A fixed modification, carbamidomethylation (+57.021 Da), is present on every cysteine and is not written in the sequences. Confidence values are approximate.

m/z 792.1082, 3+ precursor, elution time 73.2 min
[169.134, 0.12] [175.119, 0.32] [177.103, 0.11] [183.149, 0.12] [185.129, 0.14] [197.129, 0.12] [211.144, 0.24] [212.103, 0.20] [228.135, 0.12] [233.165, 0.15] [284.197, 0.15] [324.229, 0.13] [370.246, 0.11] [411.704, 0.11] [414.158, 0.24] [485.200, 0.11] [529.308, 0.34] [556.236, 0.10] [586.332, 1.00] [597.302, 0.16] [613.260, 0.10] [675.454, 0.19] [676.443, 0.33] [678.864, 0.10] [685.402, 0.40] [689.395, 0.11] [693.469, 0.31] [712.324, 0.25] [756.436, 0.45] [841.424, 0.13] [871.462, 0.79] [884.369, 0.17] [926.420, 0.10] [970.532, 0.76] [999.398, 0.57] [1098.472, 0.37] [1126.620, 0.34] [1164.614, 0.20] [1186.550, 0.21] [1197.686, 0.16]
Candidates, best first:
1) QKLPLIPNSDAAGVVDAVGPGVTR: probable
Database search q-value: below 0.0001
Organism: Myxococcus xanthus
Measured neutral mass: 2373.303 Da
Order not shown by the fragments: Q1-L3, P4-I6, P7-A12, G13-V14, P20-T23
Identified fragments: 175.119 is y1 | 183.149 is internal-LP-28 | 211.144 is internal-LP | 212.103 is internal-PN | 228.135 is internal-AGV | 324.229 is internal-LPL | 370.246 is b3 | 485.200 is internal-PNSDA | 529.308 is y5 | 556.236 is internal-PNSDAA | 586.332 is y6 | 675.454 is b6-18 | 676.443 is b6-17 | 685.402 is y7 | 693.469 is b6 | 756.436 is y8 | 841.424 is y18^2 | 871.462 is y9 | 970.532 is y10 | 1126.620 is y12

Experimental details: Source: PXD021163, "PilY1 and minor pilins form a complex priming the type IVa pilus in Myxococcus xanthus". The sample analysed here came from Myxococcus xanthus DK 1622. The study asks how PilY1 and four minor pilins contribute to type IVa pilus extension in Myxococcus xanthus. Label-free proteomics was used on whole-cell extracts of cells grown on CTT agar and on pull-downs of tagged PilY1.3 or PilW3 against tagged GFP controls, to find interaction partners within the pilus machine. Conditions of this sample: strain: DK1622 derivative. Digestion: trypsin. Instrument | Q Exactive.